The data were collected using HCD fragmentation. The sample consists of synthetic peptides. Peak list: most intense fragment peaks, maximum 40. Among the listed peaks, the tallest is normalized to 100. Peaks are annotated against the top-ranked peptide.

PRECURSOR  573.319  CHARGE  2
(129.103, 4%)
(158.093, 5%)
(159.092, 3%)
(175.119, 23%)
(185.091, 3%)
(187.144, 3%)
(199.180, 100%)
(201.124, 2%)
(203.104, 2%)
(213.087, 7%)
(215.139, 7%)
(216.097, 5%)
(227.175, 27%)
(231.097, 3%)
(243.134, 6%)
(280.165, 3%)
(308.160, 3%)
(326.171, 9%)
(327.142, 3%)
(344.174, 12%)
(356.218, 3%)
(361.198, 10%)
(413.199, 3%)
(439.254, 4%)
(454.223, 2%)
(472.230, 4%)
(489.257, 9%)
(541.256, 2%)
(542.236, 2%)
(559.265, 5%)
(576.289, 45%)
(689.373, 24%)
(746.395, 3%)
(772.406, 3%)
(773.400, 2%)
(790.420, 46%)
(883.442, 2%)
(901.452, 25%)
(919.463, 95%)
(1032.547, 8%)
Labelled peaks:
175.119	y1
361.198	y2
489.257	y3
576.289	y4
689.373	y5
790.420	y6
919.463	y7
1032.547	y8
227.175	b2
356.218	b3
158.093	y1-17
344.174	y2-17
472.230	y3-17
559.265	y4-17
772.406	y6-18
773.400	y6-17
901.452	y7-18
439.254	b4-18
199.180	a2
187.144	TL-28 internal
201.124	LS internal
203.104	ET-28 internal
213.087	ET-18 internal
215.139	TL internal
216.097	SQ internal
231.097	ET internal
243.134	IE internal
159.092	imm(W)
Sequence: LIETLSQWR
Confidence: very strong
Molecular formula: C52H84N14O15; Explained intensity: 93%; Backbone bonds with an ion: 8 of 8